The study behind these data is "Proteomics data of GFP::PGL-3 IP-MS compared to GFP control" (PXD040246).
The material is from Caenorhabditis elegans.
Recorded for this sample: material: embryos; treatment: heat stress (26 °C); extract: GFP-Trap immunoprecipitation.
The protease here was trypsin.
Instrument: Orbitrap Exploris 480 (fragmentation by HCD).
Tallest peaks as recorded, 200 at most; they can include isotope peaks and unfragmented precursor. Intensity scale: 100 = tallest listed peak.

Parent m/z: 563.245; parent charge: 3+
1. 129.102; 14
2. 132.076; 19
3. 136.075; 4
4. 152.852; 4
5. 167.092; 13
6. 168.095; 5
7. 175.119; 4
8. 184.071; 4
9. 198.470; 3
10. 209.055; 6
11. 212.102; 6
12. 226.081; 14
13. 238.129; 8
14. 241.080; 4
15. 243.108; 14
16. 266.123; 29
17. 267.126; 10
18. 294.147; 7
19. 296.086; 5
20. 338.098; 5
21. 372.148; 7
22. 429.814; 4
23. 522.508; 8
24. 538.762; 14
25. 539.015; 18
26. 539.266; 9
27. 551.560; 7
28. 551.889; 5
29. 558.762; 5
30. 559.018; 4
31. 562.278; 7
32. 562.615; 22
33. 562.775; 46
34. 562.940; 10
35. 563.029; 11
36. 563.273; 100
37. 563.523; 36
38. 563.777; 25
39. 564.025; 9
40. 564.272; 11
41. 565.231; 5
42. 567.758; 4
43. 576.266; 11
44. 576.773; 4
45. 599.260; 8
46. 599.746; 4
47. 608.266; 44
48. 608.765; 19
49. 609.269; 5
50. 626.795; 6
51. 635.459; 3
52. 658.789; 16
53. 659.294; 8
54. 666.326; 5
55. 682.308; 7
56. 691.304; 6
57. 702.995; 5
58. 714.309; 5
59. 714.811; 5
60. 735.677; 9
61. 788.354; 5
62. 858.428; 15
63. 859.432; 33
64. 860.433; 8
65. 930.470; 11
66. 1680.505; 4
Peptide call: NQETPNSEHDIEM(+15.99)K
Assignment confidence: 90%
Also possible: none in contention
Chemical formula: C67H106N20O29S; Theoretical neutral mass: 1686.7155 Da; Explained intensity: 26%; Protein: Tat-binding homolog 7 (lex-1, P54816); Protein positions: 1173-1186; Precursor neutral mass: 1686.713 Da
Fragment ions: y(10)^2 at 608.266, y(10)^2 isotope at 608.765, y(11)^2 at 658.789, y(1)-H2O at 129.102, b(2) at 243.108, b(2)-NH3 at 226.081, y(10)-CH4SO^2 at 576.266, y(10)-H2O^2 at 599.260, y(11)^2 isotope at 659.294, y(2) at 294.147, b(3) at 372.148, y(3)^2 at 212.102, y(11)-CH4SO^2 at 626.795, y(6) at 788.354, y(12)-H2O^2 at 714.309, y(10)^2 2nd isotope at 609.269, y(12)-H2O^2 isotope at 714.811, internal-PNSEH at 565.231, y(10)-NH3^2 at 599.746, y(10)-CH4SO^2 isotope at 576.773